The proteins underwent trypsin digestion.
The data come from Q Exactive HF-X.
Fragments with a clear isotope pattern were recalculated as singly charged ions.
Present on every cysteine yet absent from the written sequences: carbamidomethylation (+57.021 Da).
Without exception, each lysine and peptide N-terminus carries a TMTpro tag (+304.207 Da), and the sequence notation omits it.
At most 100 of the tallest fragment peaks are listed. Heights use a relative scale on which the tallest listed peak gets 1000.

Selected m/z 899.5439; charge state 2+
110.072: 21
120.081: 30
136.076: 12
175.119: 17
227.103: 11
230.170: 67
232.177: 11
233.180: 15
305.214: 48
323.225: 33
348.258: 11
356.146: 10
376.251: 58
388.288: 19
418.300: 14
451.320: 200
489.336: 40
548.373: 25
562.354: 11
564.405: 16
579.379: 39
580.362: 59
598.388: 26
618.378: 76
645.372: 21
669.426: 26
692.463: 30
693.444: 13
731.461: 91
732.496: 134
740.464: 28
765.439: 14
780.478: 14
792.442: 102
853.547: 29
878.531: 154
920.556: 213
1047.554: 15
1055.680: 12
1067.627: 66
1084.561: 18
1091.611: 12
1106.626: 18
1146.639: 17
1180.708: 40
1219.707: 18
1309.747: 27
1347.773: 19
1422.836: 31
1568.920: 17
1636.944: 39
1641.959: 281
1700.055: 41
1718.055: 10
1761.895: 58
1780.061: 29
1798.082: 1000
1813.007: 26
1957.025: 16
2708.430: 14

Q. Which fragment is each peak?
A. 451.320: y1, 579.379: y2, 692.463: y3, 920.556: y5, 1067.627: y6, 1180.708: y7, 1309.747: y8, 1422.836: y9, 376.251: b1, 489.336: b2, 618.378: b3, 731.461: b4, 878.531: b5, 1106.626: b7, 1219.707: b8, 1347.773: b9, 562.354: y2-NH3, 348.258: a1, 1798.082: parent, 120.081: Imm-F, 305.214: cleaved tag

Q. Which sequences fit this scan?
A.
  ALELFPMLQK (confidence 0.99)

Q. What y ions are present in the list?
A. y1, y2, y3, y5, y6, y7, y8 and y9.

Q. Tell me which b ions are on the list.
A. b1, b2, b3, b4, b5, b7, b8 and b9.

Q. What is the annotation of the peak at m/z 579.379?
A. The peak at m/z 579.379 is y2: the last 2 residues (QK), charge 1+.